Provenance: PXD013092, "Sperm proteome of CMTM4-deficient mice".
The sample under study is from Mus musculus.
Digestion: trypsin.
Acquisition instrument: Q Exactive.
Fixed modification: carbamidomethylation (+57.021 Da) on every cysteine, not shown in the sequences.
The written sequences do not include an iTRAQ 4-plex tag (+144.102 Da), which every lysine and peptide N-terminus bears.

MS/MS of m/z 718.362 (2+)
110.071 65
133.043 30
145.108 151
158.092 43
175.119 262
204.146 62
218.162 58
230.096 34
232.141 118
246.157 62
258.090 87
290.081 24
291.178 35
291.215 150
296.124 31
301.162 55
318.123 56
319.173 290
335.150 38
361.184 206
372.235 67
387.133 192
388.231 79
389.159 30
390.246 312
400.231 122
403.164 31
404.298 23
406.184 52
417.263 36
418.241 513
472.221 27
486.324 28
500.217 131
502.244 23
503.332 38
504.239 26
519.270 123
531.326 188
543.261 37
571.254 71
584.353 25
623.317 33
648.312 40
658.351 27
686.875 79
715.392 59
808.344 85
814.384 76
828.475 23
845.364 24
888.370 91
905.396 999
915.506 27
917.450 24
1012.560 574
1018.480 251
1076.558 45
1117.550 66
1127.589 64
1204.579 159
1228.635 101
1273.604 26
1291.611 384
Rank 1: SSVLPCELACR (confidence 99%)
PTMs: only the fixed ones; Calculated mass: 1434.7081 Da; Intensity explained: 66%; Bond coverage: 10 of 10; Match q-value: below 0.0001; Taxon: Mus musculus; Order taken from the database: none
Assigned peaks:
ion	m/z
imm C(cam)	133.043
tag ion	145.108
y1-NH3	158.092
y1	175.119
a1	204.146
int. PC-CO	230.096
b1	232.141
int. PC	258.090
int. CE	290.081
a2	291.178
b2-H2O	301.162
y2-NH3	318.123
b2	319.173
y2	335.150
int. PCE	387.133
y3-NH3	389.159
a3	390.246
b3-H2O	400.231
int. CEL	403.164
y3	406.184
b3	418.241
int. LPCE	500.217
y4-NH3	502.244
a4	503.332
y4	519.270
b4	531.326
int. PCELA	571.254
y5	648.312
y6	808.344
y7-NH3	888.370
y7	905.396
b7	917.450
y8	1018.480
y9	1117.550
y10	1204.579